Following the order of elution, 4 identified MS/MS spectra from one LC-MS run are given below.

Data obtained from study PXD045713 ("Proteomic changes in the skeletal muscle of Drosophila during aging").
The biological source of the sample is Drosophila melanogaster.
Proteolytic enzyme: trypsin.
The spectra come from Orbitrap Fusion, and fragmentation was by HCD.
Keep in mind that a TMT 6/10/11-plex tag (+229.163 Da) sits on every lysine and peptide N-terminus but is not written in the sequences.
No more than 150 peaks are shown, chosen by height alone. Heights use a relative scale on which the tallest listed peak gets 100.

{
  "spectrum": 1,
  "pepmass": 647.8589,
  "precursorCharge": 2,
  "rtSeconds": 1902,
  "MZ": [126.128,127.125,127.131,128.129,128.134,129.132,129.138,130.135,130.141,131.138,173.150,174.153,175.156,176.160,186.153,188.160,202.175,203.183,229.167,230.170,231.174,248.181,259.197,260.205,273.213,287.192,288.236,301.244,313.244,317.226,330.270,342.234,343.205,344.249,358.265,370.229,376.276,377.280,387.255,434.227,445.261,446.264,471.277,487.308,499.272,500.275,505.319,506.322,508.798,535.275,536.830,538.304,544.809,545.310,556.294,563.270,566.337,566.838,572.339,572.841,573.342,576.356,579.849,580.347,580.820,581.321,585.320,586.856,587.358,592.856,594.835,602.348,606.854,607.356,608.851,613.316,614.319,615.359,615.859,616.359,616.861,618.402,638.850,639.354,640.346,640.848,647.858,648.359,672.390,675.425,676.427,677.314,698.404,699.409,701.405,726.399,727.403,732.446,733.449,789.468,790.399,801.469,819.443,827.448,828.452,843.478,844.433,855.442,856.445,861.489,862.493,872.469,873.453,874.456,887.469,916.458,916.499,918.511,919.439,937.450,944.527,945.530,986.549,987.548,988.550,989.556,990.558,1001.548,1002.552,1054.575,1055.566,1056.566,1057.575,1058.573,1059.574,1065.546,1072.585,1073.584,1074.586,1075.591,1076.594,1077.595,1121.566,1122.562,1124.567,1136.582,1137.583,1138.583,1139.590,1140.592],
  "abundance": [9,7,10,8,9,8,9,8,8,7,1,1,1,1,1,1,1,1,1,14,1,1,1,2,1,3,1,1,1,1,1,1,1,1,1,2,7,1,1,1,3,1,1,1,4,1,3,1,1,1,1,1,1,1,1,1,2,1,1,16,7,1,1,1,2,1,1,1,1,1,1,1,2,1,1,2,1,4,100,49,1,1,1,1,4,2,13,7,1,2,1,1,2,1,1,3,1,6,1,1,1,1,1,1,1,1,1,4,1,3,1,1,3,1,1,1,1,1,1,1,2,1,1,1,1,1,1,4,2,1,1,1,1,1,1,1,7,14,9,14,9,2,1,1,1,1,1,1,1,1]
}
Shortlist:
- GM(ox)EGGLEK | 90%
PTMs: oxidation on M2
Monoisotopic mass: 1293.7004 Da
Backbone bonds with an ion: 7 of 7
Protein: Titin (sls, Q9I7U4)
Residues: 3370-3377
Protein's organism: Drosophila melanogaster
Neutral mass: 1293.703 Da
Peak labels: 126.13 = reporter, 127.13 = reporter, 127.13 = reporter, 128.13 = reporter, 128.13 = reporter, 129.13 = reporter, 129.14 = reporter, 130.14 = reporter, 130.14 = reporter, 131.14 = reporter, 230.17 = intact tag, 231.17 = intact tag M+1, 259.20 = a1+, 287.19 = b1+, 358.27 = y1-H2O+, 370.23 = b2-CH4SO+, 376.28 = y1+, 377.28 = y1+ M+1, 434.23 = b2+, 487.31 = y2-H2O+, 499.27 = b3-CH4SO+, 500.28 = b3-CH4SO+ M+1, 505.32 = y2+, 506.32 = y2+ M+1, 535.28 = a3+, 556.29 = b4-CH4SO+, 563.27 = b3+, 613.32 = b5-CH4SO+, 614.32 = b5-CH4SO+ M+1, 615.86 = precursor-CH4SO++, 616.36 = precursor-CH4SO++ M+1, 616.86 = precursor-CH4SO++ M+2, 618.40 = y3+, 638.85 = precursor-H2O++, 639.35 = precursor-H2O++ M+1, 647.86 = precursor++, 648.36 = precursor++ M+1, 675.43 = y4+, 676.43 = y4+ M+1, 677.31 = b5+, 726.40 = b6-CH4SO+, 727.40 = b6-CH4SO+ M+1, 732.45 = y5+, 733.45 = y5+ M+1, 790.40 = b6+, 843.48 = y6-H2O+, 855.44 = b7-CH4SO+, 856.45 = b7-CH4SO+ M+1, 861.49 = y6+, 862.49 = y6+ M+1, 919.44 = b7+, 944.53 = y7-CH4SO+, 945.53 = y7-CH4SO+ M+1

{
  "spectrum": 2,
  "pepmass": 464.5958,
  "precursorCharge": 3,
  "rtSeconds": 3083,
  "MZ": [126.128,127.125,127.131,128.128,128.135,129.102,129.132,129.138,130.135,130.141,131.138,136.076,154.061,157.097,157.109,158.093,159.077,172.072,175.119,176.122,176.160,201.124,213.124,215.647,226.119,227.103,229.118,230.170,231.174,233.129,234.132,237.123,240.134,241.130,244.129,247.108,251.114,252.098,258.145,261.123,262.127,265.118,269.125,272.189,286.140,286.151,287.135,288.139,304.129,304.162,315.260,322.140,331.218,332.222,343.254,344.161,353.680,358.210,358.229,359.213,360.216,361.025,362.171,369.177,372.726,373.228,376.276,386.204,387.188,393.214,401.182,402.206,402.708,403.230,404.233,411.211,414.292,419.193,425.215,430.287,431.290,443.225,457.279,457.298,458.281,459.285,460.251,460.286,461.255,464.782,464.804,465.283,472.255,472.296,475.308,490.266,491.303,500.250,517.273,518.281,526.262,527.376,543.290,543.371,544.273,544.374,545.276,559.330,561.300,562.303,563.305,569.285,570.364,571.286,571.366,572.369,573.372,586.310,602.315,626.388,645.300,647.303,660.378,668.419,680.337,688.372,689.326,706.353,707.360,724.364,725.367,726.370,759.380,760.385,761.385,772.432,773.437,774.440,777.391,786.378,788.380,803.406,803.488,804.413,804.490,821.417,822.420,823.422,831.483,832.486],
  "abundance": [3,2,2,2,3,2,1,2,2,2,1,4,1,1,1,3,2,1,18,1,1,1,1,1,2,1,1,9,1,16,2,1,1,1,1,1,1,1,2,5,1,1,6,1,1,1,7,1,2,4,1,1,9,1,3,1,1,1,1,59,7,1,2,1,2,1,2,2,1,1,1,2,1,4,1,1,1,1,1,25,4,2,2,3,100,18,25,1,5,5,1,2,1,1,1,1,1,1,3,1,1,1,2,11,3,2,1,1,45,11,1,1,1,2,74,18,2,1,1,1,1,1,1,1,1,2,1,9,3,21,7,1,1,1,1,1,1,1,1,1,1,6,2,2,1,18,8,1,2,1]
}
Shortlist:
- EVIPYTGVER | 99%
PTMs: only the fixed ones
Monoisotopic mass: 1390.7659 Da
Backbone bonds with an ion: 9 of 9
Neutral mass: 1390.766 Da
Peak labels: 126.13 = reporter, 127.13 = reporter, 127.13 = reporter, 128.13 = reporter, 128.14 = reporter, 129.10 = internal GV-CO, 129.13 = reporter, 129.14 = reporter, 130.14 = reporter, 130.14 = reporter, 131.14 = reporter, 136.08 = Imm-Y, 157.10 = internal GV, 157.11 = y1-H2O+, 158.09 = y1-NH3+, 159.08 = internal TG, 175.12 = y1+, 176.12 = y1+ M+1, 201.12 = internal VE-CO, 229.12 = internal VE, 230.17 = intact tag, 231.17 = intact tag M+1, 233.13 = internal PY-CO, 234.13 = internal PY-CO M+1, 237.12 = internal YT-CO, 240.13 = internal TGV-H2O, 247.11 = internal YT-H2O, 258.15 = internal TGV, 261.12 = internal PY, 262.13 = internal PY M+1, 265.12 = internal YT, 286.14 = internal GVE, 286.15 = y2-H2O+, 287.14 = y2-NH3+, 288.14 = y2-NH3+ M+1, 304.13 = internal YTG-H2O, 304.16 = y2+, 322.14 = internal YTG, 331.22 = a1+, 332.22 = a1+ M+1, 344.16 = internal PYT-H2O, 353.68 = y6-H2O++, 359.21 = b1+, 360.22 = b1+ M+1, 362.17 = internal PYT, 386.20 = y3-NH3+, 387.19 = internal TGVE, 402.21 = y7-H2O++, 402.71 = y7-H2O++ M+1, 403.23 = y3+, 404.23 = y3+ M+1, 411.21 = y7++, 419.19 = internal PYTG, 430.29 = a2+, 431.29 = a2+ M+1, 443.23 = y4-NH3+, 458.28 = b2+, 459.29 = b2+ M+1, 460.25 = y4+, 460.29 = b2+ M+2, 461.26 = y4+ M+1, 543.29 = y5-H2O+, 543.37 = a3+, 544.27 = y5-NH3+, 544.37 = a3+ M+1, 545.28 = y5-NH3+ M+1, 561.30 = y5+, 562.30 = y5+ M+1, 563.31 = y5+ M+2, 571.37 = b3+, 572.37 = b3+ M+1, 573.37 = b3+ M+2, 647.30 = internal PYTGVE, 668.42 = b4+, 706.35 = y6-H2O+, 707.36 = y6-H2O+ M+1, 724.36 = y6+, 725.37 = y6+ M+1, 726.37 = y6+ M+2, 803.41 = y7-H2O+, 803.49 = a5+, 804.41 = y7-H2O+ M+1, 804.49 = a5+ M+1, 821.42 = y7+, 822.42 = y7+ M+1, 823.42 = y7+ M+2, 831.48 = b5+, 832.49 = b5+ M+1

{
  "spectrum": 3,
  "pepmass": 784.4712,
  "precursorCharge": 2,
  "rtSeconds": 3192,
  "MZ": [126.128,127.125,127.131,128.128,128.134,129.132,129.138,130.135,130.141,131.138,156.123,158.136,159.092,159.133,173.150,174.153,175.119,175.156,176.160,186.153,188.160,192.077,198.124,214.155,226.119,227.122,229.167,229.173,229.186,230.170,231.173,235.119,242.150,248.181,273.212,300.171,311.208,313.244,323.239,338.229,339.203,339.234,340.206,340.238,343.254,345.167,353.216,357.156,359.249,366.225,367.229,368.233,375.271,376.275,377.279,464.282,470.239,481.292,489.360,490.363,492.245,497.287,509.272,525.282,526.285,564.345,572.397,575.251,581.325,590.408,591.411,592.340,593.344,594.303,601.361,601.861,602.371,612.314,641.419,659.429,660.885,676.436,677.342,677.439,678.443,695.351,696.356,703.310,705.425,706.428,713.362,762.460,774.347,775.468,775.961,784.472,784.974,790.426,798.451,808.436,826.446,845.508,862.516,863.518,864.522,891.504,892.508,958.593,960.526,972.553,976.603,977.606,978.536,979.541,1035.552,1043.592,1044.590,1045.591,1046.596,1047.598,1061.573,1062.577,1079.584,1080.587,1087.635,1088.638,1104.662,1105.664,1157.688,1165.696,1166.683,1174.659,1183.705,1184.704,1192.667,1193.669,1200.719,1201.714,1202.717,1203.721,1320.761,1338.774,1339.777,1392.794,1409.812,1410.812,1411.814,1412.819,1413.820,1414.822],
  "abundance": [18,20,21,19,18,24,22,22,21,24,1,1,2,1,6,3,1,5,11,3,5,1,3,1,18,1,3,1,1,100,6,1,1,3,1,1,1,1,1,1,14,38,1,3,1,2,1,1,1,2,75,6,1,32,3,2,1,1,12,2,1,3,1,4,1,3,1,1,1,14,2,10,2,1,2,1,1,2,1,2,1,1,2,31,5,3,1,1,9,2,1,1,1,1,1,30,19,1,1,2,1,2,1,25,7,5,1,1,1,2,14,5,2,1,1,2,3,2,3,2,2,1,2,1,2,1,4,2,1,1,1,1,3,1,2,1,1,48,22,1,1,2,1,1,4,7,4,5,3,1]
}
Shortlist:
- HPQLWSTIK | 99%
PTMs: only the fixed ones
Monoisotopic mass: 1566.9288 Da
Backbone bonds with an ion: 8 of 8
Protein: Adenosine deaminase (Adgf-D, Q9VFS1)
Residues: 380-388
Protein's organism: Drosophila melanogaster
Neutral mass: 1566.928 Da
Peak labels: 126.13 = reporter, 127.13 = reporter, 127.13 = reporter, 128.13 = reporter, 128.13 = reporter, 129.13 = reporter, 129.14 = reporter, 130.14 = reporter, 130.14 = reporter, 131.14 = reporter, 159.09 = Imm-W, 198.12 = internal PQ-CO, 214.16 = internal QL-CO, 226.12 = internal PQ, 227.12 = internal PQ M+1, 230.17 = intact tag, 231.17 = intact tag M+1, 242.15 = internal QL, 300.17 = internal LW, 339.20 = internal PQL, 339.23 = a1+, 340.21 = internal PQL M+1, 340.24 = a1+ M+1, 353.22 = b4++, 359.25 = y1-NH3+, 367.23 = b1+, 368.23 = b1+ M+1, 376.28 = y1+, 377.28 = y1+ M+1, 464.28 = b2+, 489.36 = y2+, 490.36 = y2+ M+1, 525.28 = internal PQLW, 526.29 = internal PQLW M+1, 564.35 = a3+, 572.40 = y3-H2O+, 590.41 = y3+, 591.41 = y3+ M+1, 592.34 = b3+, 593.34 = b3+ M+1, 601.36 = y8++, 601.86 = y8++ M+1, 612.31 = internal PQLWS, 659.43 = y4-H2O+, 677.44 = y4+, 678.44 = y4+ M+1, 705.43 = b4+, 706.43 = b4+ M+1, 713.36 = internal PQLWST, 775.47 = precursor-H2O++, 784.47 = precursor++, 784.97 = precursor++ M+1, 845.51 = y5-H2O+, 863.52 = y5+, 864.52 = y5+ M+1, 891.50 = b5+, 892.51 = b5+ M+1, 958.59 = y6-H2O+, 960.53 = b6-H2O+, 976.60 = y6+, 977.61 = y6+ M+1, 978.54 = b6+, 979.54 = b6+ M+1, 1061.57 = b7-H2O+, 1062.58 = b7-H2O+ M+1, 1079.58 = b7+, 1080.59 = b7+ M+1, 1087.64 = y7-NH3+, 1088.64 = y7-NH3+ M+1, 1104.66 = y7+, 1105.66 = y7+ M+1, 1174.66 = b8-H2O+, 1183.71 = y8-H2O+, 1184.70 = y8-H2O+ M+1, 1192.67 = b8+, 1193.67 = b8+ M+1, 1201.71 = y8+, 1202.72 = y8+ M+1, 1203.72 = y8+ M+2

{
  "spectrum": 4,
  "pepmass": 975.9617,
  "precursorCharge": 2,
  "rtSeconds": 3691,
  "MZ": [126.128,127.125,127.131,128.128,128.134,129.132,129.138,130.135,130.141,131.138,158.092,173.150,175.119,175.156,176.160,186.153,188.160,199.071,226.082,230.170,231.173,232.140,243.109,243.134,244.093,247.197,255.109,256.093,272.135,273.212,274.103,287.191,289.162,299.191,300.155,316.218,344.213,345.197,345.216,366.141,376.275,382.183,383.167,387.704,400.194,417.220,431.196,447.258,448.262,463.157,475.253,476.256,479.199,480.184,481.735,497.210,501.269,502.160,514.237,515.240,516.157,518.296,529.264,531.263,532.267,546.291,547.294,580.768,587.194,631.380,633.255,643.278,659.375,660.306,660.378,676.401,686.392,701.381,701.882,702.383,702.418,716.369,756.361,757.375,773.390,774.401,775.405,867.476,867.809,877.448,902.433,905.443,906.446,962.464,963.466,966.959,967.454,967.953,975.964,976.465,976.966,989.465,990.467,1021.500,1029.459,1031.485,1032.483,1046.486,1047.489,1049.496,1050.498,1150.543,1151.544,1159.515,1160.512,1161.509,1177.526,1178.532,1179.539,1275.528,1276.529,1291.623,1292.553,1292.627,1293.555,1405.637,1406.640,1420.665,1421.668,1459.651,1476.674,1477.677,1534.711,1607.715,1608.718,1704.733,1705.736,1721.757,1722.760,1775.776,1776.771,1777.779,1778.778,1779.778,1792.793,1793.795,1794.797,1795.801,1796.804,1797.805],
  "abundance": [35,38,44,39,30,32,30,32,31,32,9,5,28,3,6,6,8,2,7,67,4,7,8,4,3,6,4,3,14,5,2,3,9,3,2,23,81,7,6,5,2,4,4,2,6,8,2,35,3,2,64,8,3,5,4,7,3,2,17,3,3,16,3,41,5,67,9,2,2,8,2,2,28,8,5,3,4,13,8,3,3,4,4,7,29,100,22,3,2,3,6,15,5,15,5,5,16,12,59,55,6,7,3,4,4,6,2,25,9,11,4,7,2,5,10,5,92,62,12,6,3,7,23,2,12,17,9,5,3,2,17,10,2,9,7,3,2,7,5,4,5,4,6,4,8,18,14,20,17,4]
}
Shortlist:
- NMALDMGSELENQNR | 99%
PTMs: only the fixed ones
Monoisotopic mass: 1949.9138 Da
Backbone bonds with an ion: 14 of 14
Protein: Synaptosomal-associated protein 25 (Snap25, P36975)
Residues: 170-184
Protein's organism: Drosophila melanogaster
Neutral mass: 1949.909 Da
Peak labels: 126.13 = reporter, 127.13 = reporter, 127.13 = reporter, 128.13 = reporter, 128.13 = reporter, 129.13 = reporter, 129.14 = reporter, 130.14 = reporter, 130.14 = reporter, 131.14 = reporter, 158.09 = y1-NH3+, 175.12 = y1+, 226.08 = internal EN-H2O, 230.17 = intact tag, 231.17 = intact tag M+1, 243.11 = internal NQ, 243.13 = internal EL, 244.09 = internal EN, 256.09 = internal GSE-H2O, 272.14 = y2-NH3+, 274.10 = internal GSE, 289.16 = y2+, 300.16 = internal ALD, 316.22 = a1+, 344.21 = b1+, 345.22 = b1+ M+1, 400.19 = y3-NH3+, 417.22 = y3+, 431.20 = internal MALD, 447.26 = a2+, 448.26 = a2+ M+1, 475.25 = b2+, 476.26 = b2+ M+1, 514.24 = y4-NH3+, 515.24 = y4-NH3+ M+1, 518.30 = a3+, 529.26 = b3-NH3+, 531.26 = y4+, 532.27 = y4+ M+1, 546.29 = b3+, 547.29 = b3+ M+1, 631.38 = a4+, 643.28 = y5-NH3+, 659.38 = b4+, 660.31 = y5+, 660.38 = b4+ M+1, 756.36 = y6-NH3+, 757.38 = b5-NH3+, 773.39 = y6+, 774.40 = b5+, 775.41 = b5+ M+1, 877.45 = a6+, 902.43 = y7+, 905.44 = b6+, 906.45 = b6+ M+1, 962.46 = b7+, 963.47 = b7+ M+1, 966.96 = precursor-H2O++, 967.45 = precursor-NH3++, 967.95 = precursor-NH3++ M+1, 975.96 = precursor++, 976.47 = precursor++ M+1, 976.97 = precursor++ M+2, 989.47 = y8+, 990.47 = y8+ M+1, 1021.50 = a8+, 1029.46 = y9-NH3+, 1031.49 = b8-H2O+, 1032.48 = b8-H2O+ M+1, 1046.49 = y9+, 1047.49 = y9+ M+1, 1049.50 = b8+, 1050.50 = b8+ M+1, 1159.52 = y10-H2O+, 1177.53 = y10+, 1178.53 = y10+ M+1, 1179.54 = y10+ M+2, 1275.53 = y11-NH3+, 1276.53 = y11-NH3+ M+1, 1291.62 = b10+, 1292.55 = y11+, 1292.63 = b10+ M+1, 1293.56 = y11+ M+1, 1405.64 = y12+, 1406.64 = y12+ M+1, 1420.67 = b11+, 1421.67 = b11+ M+1, 1459.65 = y13-NH3+, 1476.67 = y13+, 1477.68 = y13+ M+1, 1534.71 = b12+, 1607.72 = y14+, 1608.72 = y14+ M+1